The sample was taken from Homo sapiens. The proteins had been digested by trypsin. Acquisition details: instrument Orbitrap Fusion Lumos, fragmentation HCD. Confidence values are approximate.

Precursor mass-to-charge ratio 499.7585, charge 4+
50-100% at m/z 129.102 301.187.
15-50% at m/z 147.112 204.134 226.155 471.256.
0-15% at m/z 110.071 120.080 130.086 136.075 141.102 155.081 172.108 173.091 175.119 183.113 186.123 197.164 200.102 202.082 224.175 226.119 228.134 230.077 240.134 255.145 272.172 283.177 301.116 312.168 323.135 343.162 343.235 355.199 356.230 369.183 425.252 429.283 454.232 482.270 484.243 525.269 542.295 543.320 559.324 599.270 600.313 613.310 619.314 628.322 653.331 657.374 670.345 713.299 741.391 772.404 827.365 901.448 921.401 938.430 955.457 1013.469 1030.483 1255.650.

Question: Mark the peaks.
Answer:
y1 147.112
y2 204.134
y3 301.187
y4 429.283
y5 543.320
y5(2+) 272.172
y6 657.374
y7 772.404
y8 901.448
y9 1030.483
y11 1255.650
y11(2+) 628.322
b3 356.230
b4 471.256
b5 542.295
b6 670.345
b7 741.391
y1-H2O 129.102
y1-NH3 130.086
y2-H2O 186.123
y3-H2O 283.177
y9-NH3 1013.469
y11-H2O(2+) 619.314
b2-H2O 224.175
b4-NH3 454.232
b5-NH3 525.269
b6-NH3 653.331
internal-PG 155.081
internal-AQ-CO 172.108
internal-AQ 200.102
internal-ND-CO 202.082
internal-PK 226.155
internal-LN 228.134
internal-ND 230.077
internal-NDA 301.116
internal-LND 343.162
internal-PKE 355.199
internal-QAPK 425.252
internal-PKEE 484.243
internal-PKEED 599.270

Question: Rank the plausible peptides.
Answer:
1) KLNDAQAPKEEDNNKPGK (confident, 99%)

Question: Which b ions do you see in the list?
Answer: b3, b4, b5, b6 and b7.

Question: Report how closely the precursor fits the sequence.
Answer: Calculation gives m/z 499.7578, hence an error of +1.4 ppm.

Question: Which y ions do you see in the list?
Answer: y1, y2, y3, y4, y5, y6, y7, y8, y9 and y11.

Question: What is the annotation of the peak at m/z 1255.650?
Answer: At m/z 1255.650: y11, corresponding to the last 11 residues (PKEEDNNKPGK), charge 1+.